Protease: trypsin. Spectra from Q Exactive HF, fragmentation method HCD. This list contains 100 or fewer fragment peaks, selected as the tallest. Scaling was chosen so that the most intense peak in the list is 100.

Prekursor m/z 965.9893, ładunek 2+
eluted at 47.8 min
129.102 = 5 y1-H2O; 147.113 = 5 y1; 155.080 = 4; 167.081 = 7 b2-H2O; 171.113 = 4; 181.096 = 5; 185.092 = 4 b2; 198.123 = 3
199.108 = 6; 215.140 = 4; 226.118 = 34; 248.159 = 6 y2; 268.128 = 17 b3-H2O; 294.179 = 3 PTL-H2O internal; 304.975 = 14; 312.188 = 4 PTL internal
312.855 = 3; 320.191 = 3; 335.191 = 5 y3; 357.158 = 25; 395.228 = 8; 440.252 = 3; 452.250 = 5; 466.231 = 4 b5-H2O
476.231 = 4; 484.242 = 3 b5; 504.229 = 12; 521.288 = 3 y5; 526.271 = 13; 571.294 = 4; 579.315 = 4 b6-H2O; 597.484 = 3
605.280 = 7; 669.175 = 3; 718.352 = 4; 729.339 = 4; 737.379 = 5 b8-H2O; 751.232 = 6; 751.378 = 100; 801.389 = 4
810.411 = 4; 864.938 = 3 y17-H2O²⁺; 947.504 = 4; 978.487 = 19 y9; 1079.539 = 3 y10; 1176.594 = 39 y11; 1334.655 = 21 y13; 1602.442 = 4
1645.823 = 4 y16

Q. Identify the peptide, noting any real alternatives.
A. PSTPTLGTPTPQTMSVSTK (prob. 0.99)

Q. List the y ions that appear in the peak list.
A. y1, y2, y3, y5, y9, y10, y11, y13 and y16.